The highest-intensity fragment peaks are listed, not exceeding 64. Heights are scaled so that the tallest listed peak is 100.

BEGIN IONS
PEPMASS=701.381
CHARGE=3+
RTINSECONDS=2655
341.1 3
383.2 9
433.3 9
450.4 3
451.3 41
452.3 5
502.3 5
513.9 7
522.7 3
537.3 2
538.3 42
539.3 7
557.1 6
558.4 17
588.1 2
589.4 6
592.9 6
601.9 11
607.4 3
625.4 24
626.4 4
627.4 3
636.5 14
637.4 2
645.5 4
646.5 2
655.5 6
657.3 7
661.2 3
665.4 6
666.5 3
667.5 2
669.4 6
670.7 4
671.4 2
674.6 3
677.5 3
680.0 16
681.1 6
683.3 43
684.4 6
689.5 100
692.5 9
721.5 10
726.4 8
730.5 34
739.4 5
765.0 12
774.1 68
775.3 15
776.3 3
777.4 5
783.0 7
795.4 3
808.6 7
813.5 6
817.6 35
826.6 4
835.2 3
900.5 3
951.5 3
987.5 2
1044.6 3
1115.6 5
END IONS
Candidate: (+304.21)-QPSSAPTAASSSTSSK(+304.21)
Certainty: confident
PTMs: a TMTpro tag on the N-terminus and a TMTpro tag on K16
Matched intensity: 53%
Bonds covered: 9 of 15
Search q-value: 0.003
From protein: Leucine-rich repeat-containing protein 41 (Lrrc41, Q5M9H1)
Location: 356-371
Species: Rattus norvegicus
Peak assignments: {"b1": 433.3, "y1": 451.3, "y1+i": 452.3, "a2": 502.3, "y2": 538.3, "y2+i": 539.3, "b9(2+)": 558.4, "a3": 589.4, "b10(2+)": 601.9, "y3": 625.4, "y3+i": 626.4, "b11-H2O(2+)": 636.5, "b12-H2O(2+)": 680.0, "y4": 726.4, "b13-H2O(2+)": 730.5, "b13(2+)": 739.4, "b14-H2O(2+)": 774.1, "y5-H2O": 795.4, "y5": 813.5, "b15-H2O(2+)": 817.6, "y6": 900.5, "y7": 987.5, "b8": 1044.6, "b9": 1115.6}

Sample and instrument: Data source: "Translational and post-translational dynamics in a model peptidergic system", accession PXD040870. The sample originates from Rattus norvegicus. Proteins were digested with trypsin. How were the spectra acquired? On Orbitrap Fusion Lumos, using CID. Fragments were measured at unit resolution, so match them within 0.5 m/z.